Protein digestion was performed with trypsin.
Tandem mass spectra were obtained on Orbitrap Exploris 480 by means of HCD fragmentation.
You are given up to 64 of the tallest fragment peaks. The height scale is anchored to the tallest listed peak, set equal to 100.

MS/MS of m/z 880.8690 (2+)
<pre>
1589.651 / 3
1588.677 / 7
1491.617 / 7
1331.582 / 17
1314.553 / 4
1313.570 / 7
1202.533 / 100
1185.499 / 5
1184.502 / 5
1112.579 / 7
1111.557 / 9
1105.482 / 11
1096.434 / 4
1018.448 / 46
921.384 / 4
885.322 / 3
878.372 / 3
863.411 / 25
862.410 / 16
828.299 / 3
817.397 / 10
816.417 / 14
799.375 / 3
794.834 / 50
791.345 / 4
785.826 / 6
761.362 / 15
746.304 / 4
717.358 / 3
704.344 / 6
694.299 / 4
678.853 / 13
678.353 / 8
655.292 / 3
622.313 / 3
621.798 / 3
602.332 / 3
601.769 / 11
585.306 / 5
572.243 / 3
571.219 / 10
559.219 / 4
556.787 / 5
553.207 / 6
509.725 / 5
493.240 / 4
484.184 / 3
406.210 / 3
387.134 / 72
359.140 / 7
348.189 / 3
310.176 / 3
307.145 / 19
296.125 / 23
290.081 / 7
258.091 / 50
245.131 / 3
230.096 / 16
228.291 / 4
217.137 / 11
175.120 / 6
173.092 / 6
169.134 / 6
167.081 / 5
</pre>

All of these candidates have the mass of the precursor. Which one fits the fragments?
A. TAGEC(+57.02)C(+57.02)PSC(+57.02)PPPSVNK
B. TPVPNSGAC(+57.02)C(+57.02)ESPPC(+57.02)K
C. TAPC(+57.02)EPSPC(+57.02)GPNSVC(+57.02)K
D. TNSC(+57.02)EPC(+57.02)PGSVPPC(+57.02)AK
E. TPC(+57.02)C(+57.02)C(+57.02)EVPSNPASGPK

Choice C, TAPC(+57.02)EPSPC(+57.02)GPNSVC(+57.02)K.

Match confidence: 90%
Peak labels: 173.09: b2, 230.10: internal PC(+57.02)-28, 258.09: internal PC(+57.02), 290.08: internal C(+57.02)E, 307.15: y2, 387.13: internal PC(+57.02)E, 406.21: y3, 484.18: internal PC(+57.02)EP, 493.24: y4, 509.73: y9^2, 559.22: b5, 571.22: internal PC(+57.02)EPS, 601.77: y11^2, 704.34: y6, 746.30: y13^2, 761.36: y7, 785.83: y14-18^2, 794.83: y14^2, 921.38: y8, 1018.45: y9, 1105.48: y10, 1184.50: y11-18, 1185.50: y11-17, 1202.53: y11, 1313.57: y12-18, 1314.55: y12-17, 1331.58: y12, 1491.62: y13, 1588.68: y14